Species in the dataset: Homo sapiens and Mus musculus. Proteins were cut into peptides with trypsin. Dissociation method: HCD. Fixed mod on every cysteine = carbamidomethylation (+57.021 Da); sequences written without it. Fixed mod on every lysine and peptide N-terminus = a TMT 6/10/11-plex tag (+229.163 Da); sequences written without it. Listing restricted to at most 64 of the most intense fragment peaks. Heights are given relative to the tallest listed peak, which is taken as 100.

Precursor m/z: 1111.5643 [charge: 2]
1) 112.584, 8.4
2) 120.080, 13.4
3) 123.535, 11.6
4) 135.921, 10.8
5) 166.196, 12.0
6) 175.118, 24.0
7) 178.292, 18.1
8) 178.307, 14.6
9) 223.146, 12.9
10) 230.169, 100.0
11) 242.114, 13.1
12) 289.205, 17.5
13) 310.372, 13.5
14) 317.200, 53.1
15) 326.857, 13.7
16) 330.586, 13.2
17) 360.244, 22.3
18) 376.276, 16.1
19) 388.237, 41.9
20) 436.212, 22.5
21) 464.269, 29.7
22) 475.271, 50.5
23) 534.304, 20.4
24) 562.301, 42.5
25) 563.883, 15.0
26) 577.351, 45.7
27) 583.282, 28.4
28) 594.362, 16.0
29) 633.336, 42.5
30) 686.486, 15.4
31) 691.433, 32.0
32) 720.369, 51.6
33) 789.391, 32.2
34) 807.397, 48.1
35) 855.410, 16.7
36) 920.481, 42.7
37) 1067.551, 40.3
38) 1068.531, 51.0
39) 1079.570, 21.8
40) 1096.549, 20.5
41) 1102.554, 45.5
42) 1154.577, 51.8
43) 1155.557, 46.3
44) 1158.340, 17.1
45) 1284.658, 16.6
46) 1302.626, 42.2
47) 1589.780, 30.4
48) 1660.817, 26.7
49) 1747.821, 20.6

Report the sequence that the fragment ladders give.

For precursor m/z 1111.5643 and charge 2+: neutral mass 2221.114 Da.

y ladder, starting at 19.018 for water plus a proton, read from the C-terminus:
y1 175.118: +156.100 = R
y? 436.212: +261.094 = a gap that fits C(+57.02) + T, or F + N, or M(+15.99) + N (order open)
y? 583.282: +147.070 = F
y? 1068.531: +485.249 = a gap of unknown composition
y? 1155.557: +87.026 = S
y? 1302.626: +147.069 = F
y? 1589.780: +287.154 = a gap that fits M + R (order open)
y? 1660.817: +71.037 = A
From: last y ion; to: whole peptide (MH+); difference: 561.30 = a gap of unknown composition

b series, N-terminal end first, starting from the mass of a proton (1.007):
b1 317.200: +316.193 = S with the terminal +229.16
b2 388.237: +71.037 = A
b3 475.271: +87.034 = S
b4 562.301: +87.030 = S
b5 633.336: +71.035 = A
b6 720.369: +87.033 = S
b7 807.397: +87.028 = S
b8 920.481: +113.084 = L/I
b9 1067.551: +147.070 = F
b10 1154.577: +87.026 = S

From these steps alone: SASSASSLFS(485.249 Da)F(261.094 Da)R. Leu and Ile weigh the same, so both are written L.

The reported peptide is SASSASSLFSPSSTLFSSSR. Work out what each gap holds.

The gap of 485.249 is PSSTL, calculated 485.249.
The gap of 261.094 is SSS, calculated 261.096.
Whole peptide: calculated 2221.107 Da, measured 2221.114.

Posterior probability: 99%
Peaks accounted for:
230.17 → tag ion
317.20 → b1
1154.58 → b10
720.37 → b6
1068.53 → y10
475.27 → b3
807.40 → b7
1155.56 → y11
1102.55 → precursor-18^2
920.48 → b8
633.34 → b5
562.30 → b4
1302.63 → y12
388.24 → b2
1067.55 → b9
789.39 → b7-18
1589.78 → y15
583.28 → y5
1660.82 → y16
175.12 → y1
436.21 → y4
360.24 → a2
1747.82 → y17
534.30 → a4
289.21 → a1
120.08 → imm. F